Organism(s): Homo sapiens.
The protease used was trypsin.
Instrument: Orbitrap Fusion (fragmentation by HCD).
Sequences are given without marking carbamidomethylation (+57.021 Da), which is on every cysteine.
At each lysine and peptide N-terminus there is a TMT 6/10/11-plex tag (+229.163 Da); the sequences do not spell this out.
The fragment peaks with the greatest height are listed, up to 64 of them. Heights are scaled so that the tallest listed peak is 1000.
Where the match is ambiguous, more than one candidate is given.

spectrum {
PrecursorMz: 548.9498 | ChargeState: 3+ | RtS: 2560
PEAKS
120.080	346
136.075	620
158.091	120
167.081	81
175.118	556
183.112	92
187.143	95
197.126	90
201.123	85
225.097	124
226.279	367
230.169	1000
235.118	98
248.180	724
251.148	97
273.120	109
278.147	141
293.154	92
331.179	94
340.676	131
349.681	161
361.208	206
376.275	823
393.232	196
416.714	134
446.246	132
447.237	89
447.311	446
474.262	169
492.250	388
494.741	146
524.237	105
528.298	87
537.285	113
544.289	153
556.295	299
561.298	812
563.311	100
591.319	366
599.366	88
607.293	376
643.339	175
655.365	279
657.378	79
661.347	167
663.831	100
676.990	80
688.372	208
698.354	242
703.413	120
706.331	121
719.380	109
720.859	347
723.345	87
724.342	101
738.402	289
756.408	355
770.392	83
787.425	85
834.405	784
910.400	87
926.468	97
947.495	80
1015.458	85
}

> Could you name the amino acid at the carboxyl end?
Arginine, symbol R.

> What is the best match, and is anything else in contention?
MMVQDLHSALDR, confident

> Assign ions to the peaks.
158.091 [y_1-17], 175.118 [y_1], 230.169 [intact tag], 273.120 [y_2-17], 340.676 [y_6-18^2+], 349.681 [y_6^2+], 361.208 [b_1], 474.262 [y_4], 492.250 [b_2], 561.298 [y_5], 591.319 [b_3], 698.354 [y_6], 719.380 [b_4], 834.405 [b_5], 926.468 [y_8], 947.495 [b_6]

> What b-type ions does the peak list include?
b1, b2, b3, b4, b5 and b6.

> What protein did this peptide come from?
Phosphatidylinositol 4-kinase alpha (PI4KA, P42356), residues 1172 to 1183.

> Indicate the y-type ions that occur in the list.
y1, y4, y5, y6 and y8.